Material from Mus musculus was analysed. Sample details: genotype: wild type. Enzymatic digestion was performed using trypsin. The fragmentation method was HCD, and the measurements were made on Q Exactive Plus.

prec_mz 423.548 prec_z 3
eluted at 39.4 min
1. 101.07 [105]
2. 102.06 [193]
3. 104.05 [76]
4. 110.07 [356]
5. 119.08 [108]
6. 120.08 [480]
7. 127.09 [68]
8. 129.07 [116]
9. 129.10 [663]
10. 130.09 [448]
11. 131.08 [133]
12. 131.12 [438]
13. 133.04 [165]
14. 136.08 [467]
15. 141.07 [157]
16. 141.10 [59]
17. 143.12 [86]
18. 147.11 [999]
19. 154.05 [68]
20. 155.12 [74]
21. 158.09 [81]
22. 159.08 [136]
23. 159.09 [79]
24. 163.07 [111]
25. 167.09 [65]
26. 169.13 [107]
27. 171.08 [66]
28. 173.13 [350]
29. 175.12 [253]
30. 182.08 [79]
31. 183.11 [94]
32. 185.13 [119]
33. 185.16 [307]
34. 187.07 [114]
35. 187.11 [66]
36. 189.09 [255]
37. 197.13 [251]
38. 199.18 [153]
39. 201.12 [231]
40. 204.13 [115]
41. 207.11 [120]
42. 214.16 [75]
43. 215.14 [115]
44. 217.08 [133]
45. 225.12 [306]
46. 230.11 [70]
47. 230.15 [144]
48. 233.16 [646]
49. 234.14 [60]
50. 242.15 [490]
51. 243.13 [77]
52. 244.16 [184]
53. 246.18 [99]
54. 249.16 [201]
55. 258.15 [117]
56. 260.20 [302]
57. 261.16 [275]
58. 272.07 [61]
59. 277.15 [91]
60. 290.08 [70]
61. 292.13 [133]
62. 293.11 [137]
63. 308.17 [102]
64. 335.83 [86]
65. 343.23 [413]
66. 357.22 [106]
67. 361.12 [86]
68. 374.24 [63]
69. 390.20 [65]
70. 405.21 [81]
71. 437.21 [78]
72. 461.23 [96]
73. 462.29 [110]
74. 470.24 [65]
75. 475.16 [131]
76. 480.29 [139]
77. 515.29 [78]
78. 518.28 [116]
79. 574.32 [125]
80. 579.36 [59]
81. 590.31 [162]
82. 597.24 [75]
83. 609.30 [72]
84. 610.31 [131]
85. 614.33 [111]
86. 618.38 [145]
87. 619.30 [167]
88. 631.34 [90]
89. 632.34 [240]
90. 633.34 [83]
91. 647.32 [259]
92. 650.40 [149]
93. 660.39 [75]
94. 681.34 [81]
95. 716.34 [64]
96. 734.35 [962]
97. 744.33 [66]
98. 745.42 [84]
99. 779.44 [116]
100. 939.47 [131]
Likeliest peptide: ISEC[Carbamidomethyl]EAVHPVK - very strong, 99%
PTMs: carbamidomethylation on C4
Matched intensity: 29%
Cleavages seen: 9 of 10
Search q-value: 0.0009
Protein's organism: Mus musculus
Observed mass: 1267.622 Da
Peak annotations:
mz,ion
147.11,y1
129.10,y1-H2O
130.09,y1-NH3
343.23,y3
110.07,H immonium
173.13,a2
201.12,b2
102.06,E immonium
133.04,C(cam) immonium
650.40,y6
480.29,y4
939.47,y8
779.44,y7
308.17,internal-AVH
246.18,y2
461.23,y8-H2O^2+
183.11,b2-H2O
361.12,internal-C[Carbamidomethyl]EA
437.21,internal-EAVH
470.24,y8^2+
579.36,y5